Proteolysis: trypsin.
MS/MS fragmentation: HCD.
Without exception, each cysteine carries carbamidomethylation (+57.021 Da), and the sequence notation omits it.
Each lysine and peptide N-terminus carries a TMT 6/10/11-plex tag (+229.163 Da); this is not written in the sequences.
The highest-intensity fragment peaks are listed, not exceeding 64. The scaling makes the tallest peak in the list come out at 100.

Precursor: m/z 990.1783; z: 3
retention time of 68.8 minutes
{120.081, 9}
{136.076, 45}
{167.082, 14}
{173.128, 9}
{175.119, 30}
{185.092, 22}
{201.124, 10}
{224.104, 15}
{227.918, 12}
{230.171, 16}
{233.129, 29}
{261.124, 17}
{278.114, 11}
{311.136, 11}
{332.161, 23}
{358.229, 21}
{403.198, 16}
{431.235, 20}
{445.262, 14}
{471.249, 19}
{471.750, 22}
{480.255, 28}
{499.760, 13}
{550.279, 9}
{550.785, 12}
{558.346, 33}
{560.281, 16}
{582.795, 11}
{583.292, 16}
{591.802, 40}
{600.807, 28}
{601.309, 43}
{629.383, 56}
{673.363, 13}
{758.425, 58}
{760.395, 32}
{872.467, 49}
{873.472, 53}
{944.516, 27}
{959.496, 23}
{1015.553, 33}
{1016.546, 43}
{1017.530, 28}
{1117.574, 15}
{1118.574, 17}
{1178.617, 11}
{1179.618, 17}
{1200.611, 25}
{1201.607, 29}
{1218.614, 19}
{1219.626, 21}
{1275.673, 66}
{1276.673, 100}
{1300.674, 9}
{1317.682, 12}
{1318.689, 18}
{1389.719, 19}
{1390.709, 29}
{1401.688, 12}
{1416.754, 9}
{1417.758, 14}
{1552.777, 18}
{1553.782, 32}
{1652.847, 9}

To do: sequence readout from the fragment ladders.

For the precursor at m/z 990.1783 in charge state 3+, the neutral mass is 2967.513 Da.

y series, C-terminal end first, starting from the mass of water plus a proton (19.018):
y1 175.119: +156.101 = R
y3 431.235: +256.116 = possibly Q + Q
y4 560.281: +129.046 = E
y5 673.363: +113.082 = L/I
y6 760.395: +87.032 = S
y7 873.472: +113.077 = L/I
y8 944.516: +71.044 = A
y9 1015.553: +71.037 = A
y10 1178.617: +163.064 = Y
y11 1275.673: +97.056 = P
y12 1389.719: +114.046 = N
y13 1552.777: +163.058 = Y
Delta (MH+ - last y): 1415.74 = an unassigned stretch

b series from the N-terminal end, starting value H+ (1.007):
b1 358.229: +357.222 = Q with the terminal +229.16
b2 445.262: +87.033 = S
b3 558.346: +113.084 = L/I
b4 629.383: +71.037 = A
b5 758.425: +129.042 = E
b6 872.467: +114.042 = N
b7 959.496: +87.029 = S
b9 1117.574: +158.078 = tentatively A + S, or G + T, order unknown
b10 1218.614: +101.040 = T
b11 1317.682: +99.068 = V
b12 1416.754: +99.072 = V

Partial sequence: QSLAENS[gap 158.078]TVVYNPYAALSLE[gap 256.116]R. Any L could be I.

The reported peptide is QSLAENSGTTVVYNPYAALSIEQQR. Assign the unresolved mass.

Gap 158.078 -> GT (158.069)
Gap 256.116 -> QQ (256.117)
Its calculated mass is 2967.514 Da, and the precursor gives 2967.513.

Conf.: confident, 99%
Annotation: 136.08 -> imm Y; 173.13 -> internal SL-CO; 175.12 -> y1+; 201.12 -> internal SL; 230.17 -> cleaved tag; 233.13 -> internal PY-CO; 261.12 -> internal PY; 278.11 -> internal YN; 332.16 -> internal PYA; 358.23 -> b1+; 403.20 -> internal PYAA; 431.24 -> y3+; 445.26 -> b2+; 558.35 -> b3+; 560.28 -> y4+; 629.38 -> b4+; 673.36 -> y5+; 758.43 -> b5+; 760.40 -> y6+; 872.47 -> b6+; 873.47 -> y7+; 944.52 -> y8+; 959.50 -> b7+; 1015.55 -> y9+; 1117.57 -> b9+; 1118.57 -> b9+ isotope; 1178.62 -> y10+; 1200.61 -> b10-H2O+; 1201.61 -> b10-H2O+ isotope; 1218.61 -> b10+; 1219.63 -> b10+ isotope; 1275.67 -> y11+; 1276.67 -> y11+ isotope; 1317.68 -> b11+; 1318.69 -> b11+ isotope; 1389.72 -> y12+; 1416.75 -> b12+; 1417.76 -> b12+ isotope; 1552.78 -> y13+; 1553.78 -> y13+ isotope